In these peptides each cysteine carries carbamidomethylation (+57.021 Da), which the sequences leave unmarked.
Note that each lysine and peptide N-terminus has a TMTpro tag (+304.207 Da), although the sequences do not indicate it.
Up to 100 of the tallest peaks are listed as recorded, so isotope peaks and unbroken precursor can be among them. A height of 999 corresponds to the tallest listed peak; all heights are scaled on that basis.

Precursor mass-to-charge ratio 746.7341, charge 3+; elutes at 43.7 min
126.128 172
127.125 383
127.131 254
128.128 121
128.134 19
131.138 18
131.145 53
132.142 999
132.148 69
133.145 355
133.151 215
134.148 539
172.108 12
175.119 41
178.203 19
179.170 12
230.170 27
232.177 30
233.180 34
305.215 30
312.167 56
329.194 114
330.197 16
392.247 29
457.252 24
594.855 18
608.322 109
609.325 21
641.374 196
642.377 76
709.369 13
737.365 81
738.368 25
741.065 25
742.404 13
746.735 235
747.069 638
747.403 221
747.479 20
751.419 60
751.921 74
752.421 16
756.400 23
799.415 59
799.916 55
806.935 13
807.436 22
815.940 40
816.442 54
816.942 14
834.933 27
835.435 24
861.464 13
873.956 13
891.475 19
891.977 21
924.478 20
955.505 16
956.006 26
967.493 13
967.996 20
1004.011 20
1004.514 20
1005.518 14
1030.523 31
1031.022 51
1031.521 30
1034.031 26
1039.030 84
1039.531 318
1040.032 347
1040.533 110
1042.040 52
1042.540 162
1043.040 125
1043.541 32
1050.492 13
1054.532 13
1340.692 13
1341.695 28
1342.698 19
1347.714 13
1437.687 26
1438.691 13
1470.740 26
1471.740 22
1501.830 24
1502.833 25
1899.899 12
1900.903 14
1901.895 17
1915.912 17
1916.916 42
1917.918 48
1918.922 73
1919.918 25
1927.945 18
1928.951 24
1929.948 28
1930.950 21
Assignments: 126.128 = reporter ion | 127.125 = reporter ion | 127.131 = reporter ion | 128.128 = reporter ion | 128.134 = reporter ion | 131.138 = reporter ion | 131.145 = reporter ion | 132.142 = reporter ion | 132.148 = reporter ion | 133.145 = reporter ion | 133.151 = reporter ion | 134.148 = reporter ion | 175.119 = y1 | 305.215 = tag ion | 312.167 = y3-NH3 | 329.194 = y3 | 330.197 = y3 isotope | 392.247 = b1 | 457.252 = y4 | 594.855 = y8(2+) | 608.322 = b3 | 609.325 = b3 isotope | 641.374 = y6 | 642.377 = y6 isotope | 709.369 = a4 | 737.365 = b4 | 738.368 = b4 isotope | 741.065 = p-NH3(3+) | 746.735 = p(3+) | 751.419 = y11(2+) | 751.921 = y11(2+) isotope | 752.421 = y11(2+) 2nd isotope | 756.400 = y7 | 799.415 = b9(2+) | 799.916 = b9(2+) isotope | 806.935 = y12-H2O(2+) | 807.436 = y12-H2O(2+) isotope | 815.940 = y12(2+) | 816.442 = y12(2+) isotope | 816.942 = y12(2+) 2nd isotope | 834.933 = b10(2+) | 835.435 = b10(2+) isotope | 861.464 = int(PSEKD) | 891.475 = b11(2+) | 891.977 = b11(2+) isotope | 955.505 = b12(2+) | 956.006 = b12(2+) isotope | 1050.492 = b7 | 1501.830 = y11 | 1502.833 = y11 isotope
Assignment: STDEPSEKDALQPGR
Reliability: 99%
Modifications: only the fixed ones; Calculated mass: 2237.1785 Da; Intensity explained: 62%; Bonds covered: 10 of 14; Measured neutral mass: 2237.180 Da; Stretches of unproven order: T2-D3, P5-E7, P13-G14

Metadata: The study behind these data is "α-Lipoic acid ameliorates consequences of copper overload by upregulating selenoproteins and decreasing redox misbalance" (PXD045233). Material from Mus musculus was analysed. Experimental condition: strain: 3T3-L1; material: preadipocytes; method: TMTpro labelling, no fractionation. Enzymatic digestion was performed using trypsin. Note that fragmentation was by HCD.